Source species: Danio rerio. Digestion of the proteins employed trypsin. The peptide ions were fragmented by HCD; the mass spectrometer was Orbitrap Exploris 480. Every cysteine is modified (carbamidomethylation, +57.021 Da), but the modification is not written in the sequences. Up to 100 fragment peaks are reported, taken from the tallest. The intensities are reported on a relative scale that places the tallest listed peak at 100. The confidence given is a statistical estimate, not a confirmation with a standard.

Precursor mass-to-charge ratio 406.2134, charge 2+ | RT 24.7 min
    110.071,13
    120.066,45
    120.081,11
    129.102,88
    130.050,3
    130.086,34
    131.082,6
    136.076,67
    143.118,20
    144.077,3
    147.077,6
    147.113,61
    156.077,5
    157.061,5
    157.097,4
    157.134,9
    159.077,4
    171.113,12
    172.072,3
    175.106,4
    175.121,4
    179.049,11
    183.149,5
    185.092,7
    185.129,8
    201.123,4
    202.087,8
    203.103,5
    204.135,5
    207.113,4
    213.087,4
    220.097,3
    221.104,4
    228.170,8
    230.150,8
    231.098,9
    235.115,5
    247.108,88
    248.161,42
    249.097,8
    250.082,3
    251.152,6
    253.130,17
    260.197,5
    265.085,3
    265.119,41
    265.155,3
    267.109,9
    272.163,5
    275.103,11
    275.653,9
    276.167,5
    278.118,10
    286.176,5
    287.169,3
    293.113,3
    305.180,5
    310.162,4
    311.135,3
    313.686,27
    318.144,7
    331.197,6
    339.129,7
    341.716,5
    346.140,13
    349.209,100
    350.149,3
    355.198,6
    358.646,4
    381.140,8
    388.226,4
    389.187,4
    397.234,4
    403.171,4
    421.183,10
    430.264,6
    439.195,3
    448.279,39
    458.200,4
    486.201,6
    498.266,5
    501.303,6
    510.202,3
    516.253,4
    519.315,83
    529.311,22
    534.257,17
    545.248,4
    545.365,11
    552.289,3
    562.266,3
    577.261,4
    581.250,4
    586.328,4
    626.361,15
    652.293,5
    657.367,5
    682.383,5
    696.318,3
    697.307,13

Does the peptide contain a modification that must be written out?
None.

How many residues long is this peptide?
7 amino acid residues.

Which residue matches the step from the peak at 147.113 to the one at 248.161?
Here the gap is 101.048, a match for threonine (T) with its residue mass of 101.048.

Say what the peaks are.
349.209 y_3, 129.102 y_1-H2O, 519.315 y_5, 136.076 immonium Y, 147.113 y_1, 248.161 y_2, 265.119 a_2, 448.279 y_4, 130.086 y_1-NH3, 143.118 int. AV-CO, 346.140 b_3-H2O, 171.113 int. AV, 275.103 b_2-H2O, 230.150 y_2-H2O, 185.092 int. TT-H2O, 501.303 y_5-H2O, 331.197 y_3-H2O, 430.264 y_4-H2O, 682.383 y_6, 203.103 int. TT, 272.163 int. AVT, 201.123 int. VT, 293.113 b_2

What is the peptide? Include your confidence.
EYAVTTK
ID confidence: 99%
Next best: none